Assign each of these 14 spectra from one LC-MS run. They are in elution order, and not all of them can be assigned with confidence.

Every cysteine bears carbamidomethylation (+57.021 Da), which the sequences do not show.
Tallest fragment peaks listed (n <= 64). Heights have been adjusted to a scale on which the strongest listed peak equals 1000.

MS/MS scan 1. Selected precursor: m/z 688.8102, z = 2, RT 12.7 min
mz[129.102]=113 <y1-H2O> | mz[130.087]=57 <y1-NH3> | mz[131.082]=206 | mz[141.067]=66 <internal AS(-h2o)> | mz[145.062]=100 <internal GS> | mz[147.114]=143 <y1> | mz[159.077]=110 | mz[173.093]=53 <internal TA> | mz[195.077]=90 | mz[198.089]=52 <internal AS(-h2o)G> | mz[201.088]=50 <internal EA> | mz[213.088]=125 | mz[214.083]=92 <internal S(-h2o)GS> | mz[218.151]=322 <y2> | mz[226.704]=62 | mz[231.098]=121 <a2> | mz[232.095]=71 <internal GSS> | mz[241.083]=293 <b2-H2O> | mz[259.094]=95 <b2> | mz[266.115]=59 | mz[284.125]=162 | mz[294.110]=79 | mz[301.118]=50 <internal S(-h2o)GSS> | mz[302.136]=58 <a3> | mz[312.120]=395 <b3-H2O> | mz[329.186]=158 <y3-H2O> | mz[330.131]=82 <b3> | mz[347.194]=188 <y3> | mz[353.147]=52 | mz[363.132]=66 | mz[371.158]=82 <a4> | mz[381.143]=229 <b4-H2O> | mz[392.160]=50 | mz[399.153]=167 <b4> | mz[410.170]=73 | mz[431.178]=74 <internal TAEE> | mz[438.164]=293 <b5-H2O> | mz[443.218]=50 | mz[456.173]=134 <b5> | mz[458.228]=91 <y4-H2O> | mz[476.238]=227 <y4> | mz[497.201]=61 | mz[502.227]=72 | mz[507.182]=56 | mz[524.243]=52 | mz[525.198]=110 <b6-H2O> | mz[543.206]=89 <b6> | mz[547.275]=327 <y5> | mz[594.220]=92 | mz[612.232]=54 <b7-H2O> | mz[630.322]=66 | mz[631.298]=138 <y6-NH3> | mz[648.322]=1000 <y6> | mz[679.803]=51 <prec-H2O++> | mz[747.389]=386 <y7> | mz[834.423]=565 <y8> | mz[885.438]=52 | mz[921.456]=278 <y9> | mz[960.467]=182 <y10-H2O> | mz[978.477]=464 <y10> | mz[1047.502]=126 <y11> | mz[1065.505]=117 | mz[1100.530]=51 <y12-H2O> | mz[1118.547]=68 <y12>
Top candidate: EEAS(-h2o)GSSVTAEEAK [85%]
Chemical formula: C55H89N15O26
Mass error: -3.2 ppm

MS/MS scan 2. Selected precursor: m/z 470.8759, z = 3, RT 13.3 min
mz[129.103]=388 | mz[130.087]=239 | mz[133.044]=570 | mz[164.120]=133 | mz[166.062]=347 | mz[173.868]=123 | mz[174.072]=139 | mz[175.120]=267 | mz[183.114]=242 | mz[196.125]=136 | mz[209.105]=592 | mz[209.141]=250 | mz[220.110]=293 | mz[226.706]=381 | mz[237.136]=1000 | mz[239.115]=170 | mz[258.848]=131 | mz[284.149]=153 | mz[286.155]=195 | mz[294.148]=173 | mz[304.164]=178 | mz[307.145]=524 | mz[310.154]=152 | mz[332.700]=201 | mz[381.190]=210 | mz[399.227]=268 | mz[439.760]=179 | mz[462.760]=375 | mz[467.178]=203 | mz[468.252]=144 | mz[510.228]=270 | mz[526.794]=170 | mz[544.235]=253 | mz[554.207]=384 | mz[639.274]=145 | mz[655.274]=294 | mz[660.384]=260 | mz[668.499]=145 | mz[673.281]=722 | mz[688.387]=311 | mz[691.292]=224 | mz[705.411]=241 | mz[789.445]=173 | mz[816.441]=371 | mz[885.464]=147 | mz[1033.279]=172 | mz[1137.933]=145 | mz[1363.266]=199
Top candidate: no confident match

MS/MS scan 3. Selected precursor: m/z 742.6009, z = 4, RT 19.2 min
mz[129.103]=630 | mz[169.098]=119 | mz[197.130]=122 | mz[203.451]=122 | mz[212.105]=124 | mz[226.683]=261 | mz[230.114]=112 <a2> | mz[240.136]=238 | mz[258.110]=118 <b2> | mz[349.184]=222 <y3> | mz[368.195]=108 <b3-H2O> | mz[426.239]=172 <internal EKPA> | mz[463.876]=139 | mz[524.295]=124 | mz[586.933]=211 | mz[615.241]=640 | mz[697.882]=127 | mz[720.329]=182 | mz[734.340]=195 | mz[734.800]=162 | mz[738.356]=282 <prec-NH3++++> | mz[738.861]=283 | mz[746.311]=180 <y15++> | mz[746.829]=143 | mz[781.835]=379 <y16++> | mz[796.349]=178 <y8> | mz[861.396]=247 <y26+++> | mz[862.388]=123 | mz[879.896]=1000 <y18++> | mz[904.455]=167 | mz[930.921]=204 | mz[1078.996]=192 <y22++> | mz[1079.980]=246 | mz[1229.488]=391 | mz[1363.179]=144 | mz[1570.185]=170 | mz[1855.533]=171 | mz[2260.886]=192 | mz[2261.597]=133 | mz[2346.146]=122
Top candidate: QEKPAEKPAETPVATSPTATDSTSGDSSR, carrying a sodium ion in place of a proton (+21.982 Da) at an undetermined site [40%]

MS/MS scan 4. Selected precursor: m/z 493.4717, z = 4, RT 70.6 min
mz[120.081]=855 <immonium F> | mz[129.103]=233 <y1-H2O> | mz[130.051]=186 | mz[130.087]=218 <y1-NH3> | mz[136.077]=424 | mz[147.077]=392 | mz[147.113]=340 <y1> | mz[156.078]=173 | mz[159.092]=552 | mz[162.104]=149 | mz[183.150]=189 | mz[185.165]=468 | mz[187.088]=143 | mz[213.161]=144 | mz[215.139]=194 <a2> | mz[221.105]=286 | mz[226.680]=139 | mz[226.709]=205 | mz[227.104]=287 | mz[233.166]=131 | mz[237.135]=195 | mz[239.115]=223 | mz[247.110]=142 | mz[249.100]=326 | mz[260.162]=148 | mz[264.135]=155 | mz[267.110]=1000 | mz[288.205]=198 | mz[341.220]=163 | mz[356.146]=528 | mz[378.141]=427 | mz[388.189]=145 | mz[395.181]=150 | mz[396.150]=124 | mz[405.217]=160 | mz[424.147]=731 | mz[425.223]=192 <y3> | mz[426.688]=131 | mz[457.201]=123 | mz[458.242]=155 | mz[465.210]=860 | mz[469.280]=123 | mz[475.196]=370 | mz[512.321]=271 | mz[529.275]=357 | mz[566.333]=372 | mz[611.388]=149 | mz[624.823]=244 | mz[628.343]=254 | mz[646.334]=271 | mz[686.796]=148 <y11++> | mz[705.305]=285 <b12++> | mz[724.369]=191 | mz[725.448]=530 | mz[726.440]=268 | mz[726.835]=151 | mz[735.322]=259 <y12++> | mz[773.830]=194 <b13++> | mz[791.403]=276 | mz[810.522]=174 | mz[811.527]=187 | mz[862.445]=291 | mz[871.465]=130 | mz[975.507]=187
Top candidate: LEQMPSKEDAIEHFMK, carrying a calcium ion in place of two protons (+37.947 Da) at an undetermined site [25%]

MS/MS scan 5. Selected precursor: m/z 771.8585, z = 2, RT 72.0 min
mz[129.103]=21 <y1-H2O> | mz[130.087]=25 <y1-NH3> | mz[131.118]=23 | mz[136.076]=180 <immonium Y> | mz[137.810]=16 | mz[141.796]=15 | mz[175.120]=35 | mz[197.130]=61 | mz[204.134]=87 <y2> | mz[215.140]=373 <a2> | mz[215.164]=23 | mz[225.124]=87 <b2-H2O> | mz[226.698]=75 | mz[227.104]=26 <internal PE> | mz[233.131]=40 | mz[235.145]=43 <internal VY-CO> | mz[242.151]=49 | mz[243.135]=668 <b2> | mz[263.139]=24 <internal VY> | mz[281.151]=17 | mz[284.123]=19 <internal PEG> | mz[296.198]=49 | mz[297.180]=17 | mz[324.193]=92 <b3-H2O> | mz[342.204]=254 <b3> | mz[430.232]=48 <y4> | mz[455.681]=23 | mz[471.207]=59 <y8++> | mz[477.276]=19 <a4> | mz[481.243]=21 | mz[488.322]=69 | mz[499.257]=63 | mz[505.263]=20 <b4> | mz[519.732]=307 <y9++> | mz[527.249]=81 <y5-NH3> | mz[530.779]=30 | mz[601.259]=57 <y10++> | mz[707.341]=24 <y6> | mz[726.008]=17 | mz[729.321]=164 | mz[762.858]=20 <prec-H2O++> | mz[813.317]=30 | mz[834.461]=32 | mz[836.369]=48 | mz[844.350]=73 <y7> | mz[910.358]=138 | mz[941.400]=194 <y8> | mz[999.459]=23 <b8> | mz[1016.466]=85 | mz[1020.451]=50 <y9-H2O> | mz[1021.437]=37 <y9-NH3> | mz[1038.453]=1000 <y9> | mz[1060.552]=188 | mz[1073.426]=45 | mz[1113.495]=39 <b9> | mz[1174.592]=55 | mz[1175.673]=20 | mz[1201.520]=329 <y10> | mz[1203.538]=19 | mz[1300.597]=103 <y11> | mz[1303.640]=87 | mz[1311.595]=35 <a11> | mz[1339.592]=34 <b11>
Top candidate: ELVYPPDYNPEGK with a sodium ion in place of a proton (+21.982 Da) (unlocalised) [90%]

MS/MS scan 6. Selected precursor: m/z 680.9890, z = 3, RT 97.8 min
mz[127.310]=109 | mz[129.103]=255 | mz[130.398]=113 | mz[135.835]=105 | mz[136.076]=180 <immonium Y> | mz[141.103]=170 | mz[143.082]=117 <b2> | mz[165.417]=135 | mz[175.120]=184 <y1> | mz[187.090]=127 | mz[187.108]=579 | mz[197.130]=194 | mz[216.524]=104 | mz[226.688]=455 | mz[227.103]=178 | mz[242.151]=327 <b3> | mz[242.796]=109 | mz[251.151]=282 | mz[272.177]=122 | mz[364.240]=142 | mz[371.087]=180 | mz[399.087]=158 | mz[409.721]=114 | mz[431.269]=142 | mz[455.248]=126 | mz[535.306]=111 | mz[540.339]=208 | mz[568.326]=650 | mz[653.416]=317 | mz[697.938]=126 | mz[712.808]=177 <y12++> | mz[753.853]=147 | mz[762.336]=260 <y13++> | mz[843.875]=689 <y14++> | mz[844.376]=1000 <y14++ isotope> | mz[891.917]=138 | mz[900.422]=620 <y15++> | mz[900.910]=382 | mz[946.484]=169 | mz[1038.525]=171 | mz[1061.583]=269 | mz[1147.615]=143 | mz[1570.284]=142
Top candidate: AAVLYVMDLSEQCGHGLR and a sodium ion in place of a proton (+21.982 Da), position not fixed by the fragments [40%]

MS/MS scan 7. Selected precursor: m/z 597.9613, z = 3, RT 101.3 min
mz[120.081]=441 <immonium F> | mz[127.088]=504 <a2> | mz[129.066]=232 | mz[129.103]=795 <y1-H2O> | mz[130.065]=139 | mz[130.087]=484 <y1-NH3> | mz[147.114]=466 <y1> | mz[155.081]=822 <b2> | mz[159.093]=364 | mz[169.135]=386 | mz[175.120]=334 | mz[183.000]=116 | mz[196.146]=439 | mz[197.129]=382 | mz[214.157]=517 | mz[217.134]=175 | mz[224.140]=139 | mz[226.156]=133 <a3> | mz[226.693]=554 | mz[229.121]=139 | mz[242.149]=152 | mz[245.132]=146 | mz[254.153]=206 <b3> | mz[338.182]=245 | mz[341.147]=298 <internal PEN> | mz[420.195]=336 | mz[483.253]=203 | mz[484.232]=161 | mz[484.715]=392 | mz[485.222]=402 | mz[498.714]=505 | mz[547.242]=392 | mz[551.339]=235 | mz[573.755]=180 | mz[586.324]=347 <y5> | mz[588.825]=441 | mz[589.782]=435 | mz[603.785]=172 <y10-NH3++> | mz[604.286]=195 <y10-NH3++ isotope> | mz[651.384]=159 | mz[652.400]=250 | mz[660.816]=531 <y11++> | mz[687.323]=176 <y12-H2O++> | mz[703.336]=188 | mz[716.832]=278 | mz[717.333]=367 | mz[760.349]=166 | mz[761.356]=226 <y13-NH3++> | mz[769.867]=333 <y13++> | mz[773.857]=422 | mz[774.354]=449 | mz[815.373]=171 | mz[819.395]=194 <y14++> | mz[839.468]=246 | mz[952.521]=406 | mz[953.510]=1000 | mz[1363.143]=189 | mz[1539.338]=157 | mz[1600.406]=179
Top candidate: GPVFAPPYEPLPENVK and a potassium ion in place of a proton (+37.956 Da), position not fixed by the fragments [40%]

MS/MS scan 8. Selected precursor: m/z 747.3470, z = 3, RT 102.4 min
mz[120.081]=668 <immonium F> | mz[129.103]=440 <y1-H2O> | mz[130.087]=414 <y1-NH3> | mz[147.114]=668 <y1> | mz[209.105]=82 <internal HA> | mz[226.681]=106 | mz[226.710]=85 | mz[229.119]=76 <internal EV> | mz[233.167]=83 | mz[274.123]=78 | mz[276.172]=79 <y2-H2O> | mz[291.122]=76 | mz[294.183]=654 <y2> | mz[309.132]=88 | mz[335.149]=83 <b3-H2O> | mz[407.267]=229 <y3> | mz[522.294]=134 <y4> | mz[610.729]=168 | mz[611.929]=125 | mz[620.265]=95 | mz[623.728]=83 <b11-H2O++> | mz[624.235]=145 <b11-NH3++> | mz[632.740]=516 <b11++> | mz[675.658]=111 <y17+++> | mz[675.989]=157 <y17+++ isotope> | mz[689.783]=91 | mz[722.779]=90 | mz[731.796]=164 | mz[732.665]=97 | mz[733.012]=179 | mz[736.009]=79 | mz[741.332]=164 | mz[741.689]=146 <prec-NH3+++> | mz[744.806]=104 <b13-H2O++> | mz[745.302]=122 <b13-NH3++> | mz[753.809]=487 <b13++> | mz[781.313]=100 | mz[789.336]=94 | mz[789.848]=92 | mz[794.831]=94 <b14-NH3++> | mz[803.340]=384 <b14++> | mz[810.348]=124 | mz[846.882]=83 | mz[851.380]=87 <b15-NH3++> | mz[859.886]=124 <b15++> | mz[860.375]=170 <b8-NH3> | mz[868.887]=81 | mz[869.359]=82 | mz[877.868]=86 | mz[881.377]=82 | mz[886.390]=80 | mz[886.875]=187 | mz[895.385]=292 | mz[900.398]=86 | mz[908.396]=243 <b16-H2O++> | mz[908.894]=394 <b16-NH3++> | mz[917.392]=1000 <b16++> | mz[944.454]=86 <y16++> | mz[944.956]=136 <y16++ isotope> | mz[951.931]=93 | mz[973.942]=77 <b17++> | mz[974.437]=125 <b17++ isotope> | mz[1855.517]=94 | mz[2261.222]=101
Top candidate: NTHATTHNAYDLEVIDIFK with a calcium ion in place of two protons (+37.947 Da) (unlocalised) [40%]

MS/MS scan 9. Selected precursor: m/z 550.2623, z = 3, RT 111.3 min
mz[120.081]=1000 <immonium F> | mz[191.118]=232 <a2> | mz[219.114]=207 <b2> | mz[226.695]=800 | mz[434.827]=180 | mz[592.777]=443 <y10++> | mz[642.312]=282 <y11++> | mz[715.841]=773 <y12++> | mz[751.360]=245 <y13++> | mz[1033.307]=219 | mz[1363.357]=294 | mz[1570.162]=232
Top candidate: FAFVEFADQNSVPR + a sodium ion in place of a proton (+21.982 Da) (site open) [40%]

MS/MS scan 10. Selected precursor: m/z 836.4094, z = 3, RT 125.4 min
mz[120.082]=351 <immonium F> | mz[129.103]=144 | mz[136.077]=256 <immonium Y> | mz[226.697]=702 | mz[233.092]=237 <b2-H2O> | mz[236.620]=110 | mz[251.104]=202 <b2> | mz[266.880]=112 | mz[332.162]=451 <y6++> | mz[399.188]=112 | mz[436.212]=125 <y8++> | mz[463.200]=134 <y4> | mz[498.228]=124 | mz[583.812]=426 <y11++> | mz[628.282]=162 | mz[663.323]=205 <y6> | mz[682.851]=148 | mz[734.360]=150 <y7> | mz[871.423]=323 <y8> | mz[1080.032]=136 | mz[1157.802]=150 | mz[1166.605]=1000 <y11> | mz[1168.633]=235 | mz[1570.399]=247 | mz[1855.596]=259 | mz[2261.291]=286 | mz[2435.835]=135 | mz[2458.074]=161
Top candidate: YSVFEGELSDTIPVVHASIAGCR [90%]
Chemical formula: C110H171N29O36S
Mass error: -3.9 ppm

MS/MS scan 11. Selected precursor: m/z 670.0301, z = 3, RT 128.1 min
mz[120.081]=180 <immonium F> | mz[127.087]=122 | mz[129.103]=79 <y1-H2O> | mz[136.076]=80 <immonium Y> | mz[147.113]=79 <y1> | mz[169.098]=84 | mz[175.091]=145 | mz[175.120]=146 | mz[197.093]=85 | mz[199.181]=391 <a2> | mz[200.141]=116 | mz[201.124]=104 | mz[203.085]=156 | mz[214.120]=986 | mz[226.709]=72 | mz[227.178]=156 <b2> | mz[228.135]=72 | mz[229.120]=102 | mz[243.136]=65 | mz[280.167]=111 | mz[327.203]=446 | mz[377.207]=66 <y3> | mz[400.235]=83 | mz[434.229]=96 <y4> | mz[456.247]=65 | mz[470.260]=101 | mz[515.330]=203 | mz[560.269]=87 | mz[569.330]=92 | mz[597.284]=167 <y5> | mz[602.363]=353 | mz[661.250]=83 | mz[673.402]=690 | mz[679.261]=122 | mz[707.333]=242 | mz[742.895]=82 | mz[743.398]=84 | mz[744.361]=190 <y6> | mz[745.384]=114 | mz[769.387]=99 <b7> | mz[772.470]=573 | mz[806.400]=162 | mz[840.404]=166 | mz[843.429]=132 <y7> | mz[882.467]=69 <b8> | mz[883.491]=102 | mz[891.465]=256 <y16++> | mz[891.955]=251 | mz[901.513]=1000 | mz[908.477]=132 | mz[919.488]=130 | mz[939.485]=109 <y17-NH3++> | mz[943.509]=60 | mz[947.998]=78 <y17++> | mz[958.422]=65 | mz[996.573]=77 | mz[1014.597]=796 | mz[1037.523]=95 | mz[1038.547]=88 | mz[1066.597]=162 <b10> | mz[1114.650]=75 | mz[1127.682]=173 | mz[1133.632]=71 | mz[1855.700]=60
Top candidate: IIS(-h2o)SDRDLLAVVFYGTEK [25%] or IISS(-h2o)DRDLLAVVFYGTEK [25%] or IISSD(-h2o)RDLLAVVFYGTEK [20%] or IISSDRD(-h2o)LLAVVFYGTEK [20%]
Same sequence; the site is what is uncertain.

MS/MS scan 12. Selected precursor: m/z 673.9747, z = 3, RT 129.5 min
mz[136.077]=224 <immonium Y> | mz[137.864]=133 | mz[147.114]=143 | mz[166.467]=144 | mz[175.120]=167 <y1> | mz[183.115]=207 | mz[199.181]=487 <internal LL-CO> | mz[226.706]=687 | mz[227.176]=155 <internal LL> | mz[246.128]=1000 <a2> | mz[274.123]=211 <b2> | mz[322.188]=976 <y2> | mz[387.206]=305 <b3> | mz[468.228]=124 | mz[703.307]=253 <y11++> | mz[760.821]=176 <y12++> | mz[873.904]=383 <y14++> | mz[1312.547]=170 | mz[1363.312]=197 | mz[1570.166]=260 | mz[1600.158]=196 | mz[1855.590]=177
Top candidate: CLLIDYNPDSQELDFR + a sodium ion in place of a proton (+21.982 Da) (site open) [40%]

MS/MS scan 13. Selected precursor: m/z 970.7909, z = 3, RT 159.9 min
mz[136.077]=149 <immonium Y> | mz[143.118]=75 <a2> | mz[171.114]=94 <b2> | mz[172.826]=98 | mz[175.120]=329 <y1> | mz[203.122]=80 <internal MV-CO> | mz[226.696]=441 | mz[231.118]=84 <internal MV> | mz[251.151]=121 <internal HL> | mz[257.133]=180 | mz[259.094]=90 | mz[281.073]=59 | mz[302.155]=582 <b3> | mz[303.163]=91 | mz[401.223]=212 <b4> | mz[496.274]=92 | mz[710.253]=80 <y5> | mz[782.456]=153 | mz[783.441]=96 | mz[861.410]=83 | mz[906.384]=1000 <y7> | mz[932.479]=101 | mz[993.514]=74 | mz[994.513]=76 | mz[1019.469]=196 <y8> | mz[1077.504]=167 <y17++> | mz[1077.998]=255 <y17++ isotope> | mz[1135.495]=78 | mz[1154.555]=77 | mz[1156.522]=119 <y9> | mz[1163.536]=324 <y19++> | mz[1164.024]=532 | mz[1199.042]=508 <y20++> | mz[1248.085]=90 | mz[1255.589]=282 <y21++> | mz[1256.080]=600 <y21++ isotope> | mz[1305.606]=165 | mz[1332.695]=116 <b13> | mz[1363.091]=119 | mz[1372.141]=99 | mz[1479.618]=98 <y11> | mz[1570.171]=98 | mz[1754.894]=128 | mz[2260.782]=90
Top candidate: GIMVLAGDTLPIEVYCHLPVMCEDR, carrying a sodium ion in place of a proton (+21.982 Da) at an undetermined site [90%]

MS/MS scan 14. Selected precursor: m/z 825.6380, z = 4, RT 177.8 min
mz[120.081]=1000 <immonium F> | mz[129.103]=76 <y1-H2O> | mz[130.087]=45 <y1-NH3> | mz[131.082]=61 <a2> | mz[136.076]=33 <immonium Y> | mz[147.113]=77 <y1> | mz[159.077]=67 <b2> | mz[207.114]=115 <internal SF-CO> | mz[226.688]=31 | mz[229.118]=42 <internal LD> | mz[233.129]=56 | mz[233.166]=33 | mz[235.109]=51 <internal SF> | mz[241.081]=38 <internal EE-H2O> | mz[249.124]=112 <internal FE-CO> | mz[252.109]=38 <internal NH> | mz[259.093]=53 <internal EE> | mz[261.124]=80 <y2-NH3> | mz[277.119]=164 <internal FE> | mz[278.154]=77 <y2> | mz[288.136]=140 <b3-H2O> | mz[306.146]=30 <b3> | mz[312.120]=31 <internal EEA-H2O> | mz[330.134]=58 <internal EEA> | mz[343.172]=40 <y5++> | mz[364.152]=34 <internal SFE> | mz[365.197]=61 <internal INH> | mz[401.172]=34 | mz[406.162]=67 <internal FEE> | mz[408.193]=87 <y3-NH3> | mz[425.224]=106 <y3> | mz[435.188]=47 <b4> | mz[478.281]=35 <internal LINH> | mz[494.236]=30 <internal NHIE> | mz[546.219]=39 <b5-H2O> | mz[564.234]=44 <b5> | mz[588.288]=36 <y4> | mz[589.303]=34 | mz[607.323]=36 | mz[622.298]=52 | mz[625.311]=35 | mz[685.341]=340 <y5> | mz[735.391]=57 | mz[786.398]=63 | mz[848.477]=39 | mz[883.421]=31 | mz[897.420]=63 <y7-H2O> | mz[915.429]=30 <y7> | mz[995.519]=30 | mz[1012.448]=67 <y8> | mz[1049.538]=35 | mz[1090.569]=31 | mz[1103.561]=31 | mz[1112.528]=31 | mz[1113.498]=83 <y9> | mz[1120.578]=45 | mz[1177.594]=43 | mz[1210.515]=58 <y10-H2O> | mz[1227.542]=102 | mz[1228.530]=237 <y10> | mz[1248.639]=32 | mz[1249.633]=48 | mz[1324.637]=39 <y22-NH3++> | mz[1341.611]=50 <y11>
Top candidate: ASFEEASNQLINHIEQFLDTN(-nh3)ETPYFMK [75%]

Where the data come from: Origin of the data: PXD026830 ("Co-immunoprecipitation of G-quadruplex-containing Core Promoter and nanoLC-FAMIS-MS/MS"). Material from Homo sapiens was analysed. Sample conditions: strain: HEK293T; material: nuclear extract; extract: pull-down with biotinylated G4-containing core promoter DNA; treatment: vehicle (DMSO). Protein digestion was performed with trypsin. Instrument: Orbitrap Exploris 480, HCD.